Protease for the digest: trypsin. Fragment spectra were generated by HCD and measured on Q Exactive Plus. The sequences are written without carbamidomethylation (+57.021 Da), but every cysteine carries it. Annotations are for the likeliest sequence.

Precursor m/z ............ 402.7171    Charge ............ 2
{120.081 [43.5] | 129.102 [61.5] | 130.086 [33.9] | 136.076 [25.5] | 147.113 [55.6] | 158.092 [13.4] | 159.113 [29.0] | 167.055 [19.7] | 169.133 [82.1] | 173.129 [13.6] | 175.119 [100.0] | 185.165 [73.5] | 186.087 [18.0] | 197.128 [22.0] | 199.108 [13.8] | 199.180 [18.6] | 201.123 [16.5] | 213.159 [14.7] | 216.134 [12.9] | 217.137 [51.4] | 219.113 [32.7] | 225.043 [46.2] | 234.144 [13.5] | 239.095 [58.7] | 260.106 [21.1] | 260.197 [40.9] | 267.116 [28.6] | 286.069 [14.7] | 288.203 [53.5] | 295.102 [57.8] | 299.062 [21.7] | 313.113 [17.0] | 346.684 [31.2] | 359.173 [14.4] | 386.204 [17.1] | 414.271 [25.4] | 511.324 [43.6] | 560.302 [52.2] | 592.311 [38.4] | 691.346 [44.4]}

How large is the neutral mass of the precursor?
First m/z − 1.00728, then × 2: 803.420 Da.

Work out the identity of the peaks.
129.10 (y1-H2O), 130.09 (y1-NH3), 147.11 (y1), 217.14 (a2), 260.20 (y2), 359.17 (b3), 560.30 (y5), 691.35 (y6)

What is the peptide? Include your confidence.
LMNADLK
P(correct): 99%